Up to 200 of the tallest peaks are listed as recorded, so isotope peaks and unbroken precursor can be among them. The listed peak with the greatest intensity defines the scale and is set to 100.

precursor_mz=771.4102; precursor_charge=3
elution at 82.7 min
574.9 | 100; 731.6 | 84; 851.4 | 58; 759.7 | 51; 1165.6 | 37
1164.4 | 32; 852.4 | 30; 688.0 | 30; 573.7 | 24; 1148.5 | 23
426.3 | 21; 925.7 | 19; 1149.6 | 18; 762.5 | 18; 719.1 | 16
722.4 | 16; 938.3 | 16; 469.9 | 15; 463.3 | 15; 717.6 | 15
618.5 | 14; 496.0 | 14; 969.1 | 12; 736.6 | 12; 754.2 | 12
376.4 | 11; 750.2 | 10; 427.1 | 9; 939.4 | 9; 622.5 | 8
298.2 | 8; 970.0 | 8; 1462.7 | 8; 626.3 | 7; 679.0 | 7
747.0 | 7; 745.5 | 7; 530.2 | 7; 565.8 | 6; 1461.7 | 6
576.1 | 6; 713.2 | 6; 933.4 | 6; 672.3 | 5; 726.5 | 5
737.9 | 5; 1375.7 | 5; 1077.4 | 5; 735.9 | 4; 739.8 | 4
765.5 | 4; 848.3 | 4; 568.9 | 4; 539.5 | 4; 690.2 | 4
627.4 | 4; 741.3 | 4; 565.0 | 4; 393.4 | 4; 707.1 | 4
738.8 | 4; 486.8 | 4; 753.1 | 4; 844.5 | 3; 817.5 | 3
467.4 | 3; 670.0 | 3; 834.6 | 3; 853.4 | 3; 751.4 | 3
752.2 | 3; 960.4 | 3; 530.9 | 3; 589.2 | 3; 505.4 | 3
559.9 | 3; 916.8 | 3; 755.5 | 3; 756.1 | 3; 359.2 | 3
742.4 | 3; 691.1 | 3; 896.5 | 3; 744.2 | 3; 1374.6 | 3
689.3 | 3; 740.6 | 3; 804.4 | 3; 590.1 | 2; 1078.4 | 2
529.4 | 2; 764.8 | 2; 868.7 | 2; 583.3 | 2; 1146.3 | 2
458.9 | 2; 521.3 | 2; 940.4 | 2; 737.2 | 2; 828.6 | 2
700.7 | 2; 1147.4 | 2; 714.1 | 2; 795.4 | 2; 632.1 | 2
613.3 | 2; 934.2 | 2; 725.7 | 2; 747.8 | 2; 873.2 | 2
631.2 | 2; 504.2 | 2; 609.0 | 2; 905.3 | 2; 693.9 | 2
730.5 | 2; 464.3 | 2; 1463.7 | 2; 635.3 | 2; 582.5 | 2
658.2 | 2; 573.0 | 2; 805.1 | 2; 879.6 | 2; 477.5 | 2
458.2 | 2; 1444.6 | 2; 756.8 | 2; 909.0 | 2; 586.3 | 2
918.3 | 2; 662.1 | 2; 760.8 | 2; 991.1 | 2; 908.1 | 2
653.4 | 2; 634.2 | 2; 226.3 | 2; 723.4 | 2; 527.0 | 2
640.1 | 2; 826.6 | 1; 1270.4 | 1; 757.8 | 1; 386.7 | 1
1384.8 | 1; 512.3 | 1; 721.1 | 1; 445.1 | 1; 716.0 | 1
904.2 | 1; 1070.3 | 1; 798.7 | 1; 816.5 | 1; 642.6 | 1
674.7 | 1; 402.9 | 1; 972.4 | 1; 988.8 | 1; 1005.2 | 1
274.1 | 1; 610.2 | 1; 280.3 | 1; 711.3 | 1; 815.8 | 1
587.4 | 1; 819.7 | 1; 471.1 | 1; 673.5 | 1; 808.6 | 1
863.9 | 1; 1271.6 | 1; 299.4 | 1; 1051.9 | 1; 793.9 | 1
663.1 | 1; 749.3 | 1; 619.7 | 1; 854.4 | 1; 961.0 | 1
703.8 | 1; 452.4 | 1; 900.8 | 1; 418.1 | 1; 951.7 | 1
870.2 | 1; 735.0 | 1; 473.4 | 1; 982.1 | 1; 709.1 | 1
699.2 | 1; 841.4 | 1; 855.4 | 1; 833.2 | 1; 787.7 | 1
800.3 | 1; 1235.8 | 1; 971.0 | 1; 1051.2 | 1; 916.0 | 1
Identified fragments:
y1 376.4
y2 463.3
y3 626.3
y4 754.2
y5 851.4
y5++ 426.3
y6 938.3
y6++ 469.9
y8 1148.5
y8++ 574.9
y9++ 618.5
b3 589.2
b5 804.4
b6 933.4
b8 1077.4
b9 1164.4
b11 1374.6
b11++ 688.0
b12 1461.7
b12++ 731.6
b15++ 925.7
b16++ 969.1
b9-H2O++ 573.7
b10-H2O++ 622.5
b12-H2O++ 722.4
y2 M+1 464.3
y5 M+1 852.4
b6 M+1 934.2
y6 M+1 939.4
b8 M+1 1078.4
y8 M+1 1149.6
Peptide call: [TMT6plex]-YPVQSEGSSPLSPQYSK[TMT6plex] 99%
Modified residues: a TMT 6/10/11-plex tag on the N-terminus and a TMT 6/10/11-plex tag on K17
Calculated monoisotopic mass: 2311.2102 Da
Precursor error: -0.6 ppm
Bonds covered: 11 of 16
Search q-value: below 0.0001
Protein: Unconventional myosin-XVI (Myo16, Q5DU14)
Position in protein: 1543-1559
Neutral mass: 2311.209 Da
Stretches of unproven order: Y1-V3, Q4-S5, G7-S8, P10-L11

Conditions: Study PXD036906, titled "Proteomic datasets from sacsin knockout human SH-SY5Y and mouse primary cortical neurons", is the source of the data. The sample originates from Mus musculus. Proteins were subjected to digestion with trypsin. The spectra were recorded with CID fragmentation. Fragment masses are of low resolution, good to about 0.5 m/z.